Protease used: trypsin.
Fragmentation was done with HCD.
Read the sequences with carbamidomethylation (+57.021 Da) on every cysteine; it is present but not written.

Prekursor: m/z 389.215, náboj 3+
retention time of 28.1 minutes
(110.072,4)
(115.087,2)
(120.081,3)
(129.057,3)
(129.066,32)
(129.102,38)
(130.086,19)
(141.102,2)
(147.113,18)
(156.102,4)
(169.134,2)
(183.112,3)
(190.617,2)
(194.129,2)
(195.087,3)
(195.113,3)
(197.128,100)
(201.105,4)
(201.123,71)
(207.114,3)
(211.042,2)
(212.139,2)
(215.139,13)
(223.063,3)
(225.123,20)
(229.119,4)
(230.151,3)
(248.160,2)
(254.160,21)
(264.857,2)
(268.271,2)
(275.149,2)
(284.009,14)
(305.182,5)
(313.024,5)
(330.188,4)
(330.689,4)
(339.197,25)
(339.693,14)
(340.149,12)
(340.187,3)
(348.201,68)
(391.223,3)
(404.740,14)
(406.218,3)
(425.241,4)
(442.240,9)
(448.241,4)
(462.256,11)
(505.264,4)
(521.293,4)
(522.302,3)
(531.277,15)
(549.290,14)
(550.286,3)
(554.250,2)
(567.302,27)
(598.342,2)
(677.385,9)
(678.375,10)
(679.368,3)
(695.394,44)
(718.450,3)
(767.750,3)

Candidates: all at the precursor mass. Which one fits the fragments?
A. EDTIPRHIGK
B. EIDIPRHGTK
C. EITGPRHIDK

The answer is EIDIPRHGTK, option B. The matched b and y ions number 1 for A, 9 for B and 2 for C.

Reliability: confident, 99%
Peak labels:
  147.113 y1
  248.160 y2
  305.182 y3
  442.240 y4
  598.342 y5
  695.394 y6
  348.201 y6++
  404.740 y7++
  462.256 y8++
  129.102 y1-H2O
  130.086 y1-NH3
  230.151 y2-H2O
  677.385 y6-H2O
  339.197 y6-H2O++
  225.123 b2-H2O
  340.149 b3-H2O
  550.286 b5-H2O
  215.139 a2
  195.087 HG internal
  201.123 ID-CO internal
  229.119 ID internal
  254.160 PR internal
  391.223 PRH internal
  448.241 PRHG internal
  549.290 PRHGT internal
  110.072 H immonium